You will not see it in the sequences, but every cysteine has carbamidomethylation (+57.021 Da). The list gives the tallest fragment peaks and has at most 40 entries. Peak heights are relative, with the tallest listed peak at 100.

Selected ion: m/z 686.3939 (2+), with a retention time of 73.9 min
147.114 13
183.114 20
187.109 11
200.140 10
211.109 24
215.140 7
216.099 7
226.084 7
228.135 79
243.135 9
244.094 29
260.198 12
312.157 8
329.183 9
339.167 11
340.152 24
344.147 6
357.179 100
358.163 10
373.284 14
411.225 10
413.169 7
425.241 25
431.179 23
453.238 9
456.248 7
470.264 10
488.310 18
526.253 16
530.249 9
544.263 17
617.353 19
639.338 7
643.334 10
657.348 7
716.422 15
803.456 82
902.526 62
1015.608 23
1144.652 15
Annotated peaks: 147.114 y1 +K, 260.198 y2 +L, 373.284 y3 +L, 488.310 y4 +D, 617.353 y5 +E, 716.422 y6 +V, 803.456 y7 +S, 902.526 y8 +V, 1015.608 y9 +L, 1144.652 y10 +E, 228.135 b2 +LN, 357.179 b3 +E, 470.264 b4 +L, 211.109 b2-NH3, 339.167 b3-H2O, 340.152 b3-NH3, 453.238 b4-NH3, 639.338 b6-NH3, 200.140 a2, 329.183 a3, 187.109 int VS, 215.140 int EL-CO, 216.099 int NE-CO, 226.084 int NE-H2O, 243.135 int EL, 244.094 int NE, 344.147 int VED, 358.163 int EDL, 431.179 int SVED, 456.248 int NELV
Proposed sequence: LNELVSVEDLLK, probability 0.99
Theoretical neutral mass: 1370.7657 Da
Explained intensity: 84%
Cleavages seen: 10 of 11
Source protein: Mitochondrial fission 1 protein (FIS1, Q9Y3D6)
Location: 5-16
Observed mass: 1370.773 Da
Residues the ladder does not order: L1-N2

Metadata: Biological source: Homo sapiens. Conditions of this sample: clinical group: histologically normal; time: adult; material: heart; extract: basic reversed-phase peptide fractionation; method: basic reversed-phase fractionation, LTQ Orbitrap Velos; fraction: 18. The fragmentation method was HCD.